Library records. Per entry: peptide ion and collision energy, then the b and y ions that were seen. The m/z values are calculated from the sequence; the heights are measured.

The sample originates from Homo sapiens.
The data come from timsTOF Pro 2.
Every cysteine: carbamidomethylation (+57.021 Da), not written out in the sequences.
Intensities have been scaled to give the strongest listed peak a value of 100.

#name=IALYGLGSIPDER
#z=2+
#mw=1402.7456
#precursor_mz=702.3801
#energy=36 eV
mass         rel. int. %  Annotation
======================================
298.213      44           b3
304.162      42           y2
516.241      100          y4
518.297      75           b5
629.325      15           y5
688.403      37           b7
716.357      48           y6
773.379      46           y7
886.463      33           y8
943.484      42           y9
1106.548     29           y10
1290.669     7            y12

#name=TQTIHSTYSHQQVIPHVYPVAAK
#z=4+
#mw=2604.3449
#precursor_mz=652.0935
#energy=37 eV
mass         rel. int. %  Annotation
======================================
218.150      50           y2
230.114      100          b2
289.187      74           y3
331.161      78           b3
442.753      79           y8^2
444.245      38           b4
485.308      78           y5
491.279      71           y9^2
547.821      64           y10^2
581.304      44           b5
642.802      60           b11^2
648.372      34           y6
661.385      96           y12^2
668.336      56           b6
706.831      62           b12^2
725.414      57           y13^2
747.440      18           y7
812.908      51           b14^2
837.460      47           y15^2
884.499      37           y8
981.552      52           y9
1019.479     30           b9
1094.636     39           y10
1284.597     41           b11

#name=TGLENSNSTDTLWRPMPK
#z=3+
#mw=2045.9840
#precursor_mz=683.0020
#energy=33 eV
mass         rel. int. %  Annotation
======================================
244.166      26           y2
272.160      38           b3
401.203      35           b4
472.259      23           y4
514.789      72           y8^2
515.246      33           b5
572.303      24           y9^2
602.278      3            b6
622.826      26           y10^2
628.360      26           y5
666.342      84           y11^2
723.364      25           y12^2
766.880      45           y13^2
803.353      24           b8
814.439      30           y6
823.901      26           y14^2
888.423      100          y15^2
927.523      19           y7
944.965      19           y16^2
950.947      35           b17^2
973.475      48           y17^2
1019.428     15           b10
1028.571     21           y8
1143.598     20           y9
1244.646     22           y10
1331.678     25           y11

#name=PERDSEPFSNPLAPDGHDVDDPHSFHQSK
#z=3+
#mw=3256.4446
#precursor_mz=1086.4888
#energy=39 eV
mass         rel. int. %  Annotation
======================================
499.262      29           y4
714.305      29           b6
720.841      100          b13^2
981.435      88           b18^2
1049.983     72           y19^2
1088.483     64           b20^2
1145.996     49           b21^2
1159.501     52           b10
1440.675     17           b13